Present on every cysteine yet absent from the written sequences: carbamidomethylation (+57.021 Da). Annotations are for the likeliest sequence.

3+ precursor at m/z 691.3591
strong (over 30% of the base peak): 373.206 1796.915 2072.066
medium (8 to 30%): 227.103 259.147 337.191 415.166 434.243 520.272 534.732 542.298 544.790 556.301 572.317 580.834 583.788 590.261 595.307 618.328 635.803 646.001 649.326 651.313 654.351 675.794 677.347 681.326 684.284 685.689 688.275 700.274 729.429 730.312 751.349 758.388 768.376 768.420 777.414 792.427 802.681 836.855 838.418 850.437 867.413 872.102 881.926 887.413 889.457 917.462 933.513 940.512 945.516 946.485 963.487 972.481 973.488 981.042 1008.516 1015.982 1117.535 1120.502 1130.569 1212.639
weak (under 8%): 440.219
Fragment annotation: 259.147 -> b2-NH3 | 373.206 -> y3 | 520.272 -> y4 | 685.689 -> parent-NH3(3+) | 729.429 -> b7 | 768.376 -> b14-NH3(2+) | 850.437 -> b15(2+) | 963.487 -> b17(2+) | 972.481 -> y17(2+) | 1008.516 -> b9-H2O | 1796.915 -> b16 | 2072.066 -> parent
Possible sequences:
1) KFPAITAHCNELGLFPEK - highly likely, 90%
Theoretical neutral mass: 2071.0561 Da; Mass error: -0.3 ppm; Share of listed intensity explained: 38%; Backbone bonds with an ion: 6 of 17; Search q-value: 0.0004; Stretches of unproven order: F2-A7, H8-L14

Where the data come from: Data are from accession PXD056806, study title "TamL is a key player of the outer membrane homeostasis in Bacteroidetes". The sample was prepared from Flavobacterium johnsoniae. The sample: medium: CYE medium. The proteins underwent trypsin digestion. Acquisition instrument: timsTOF Pro.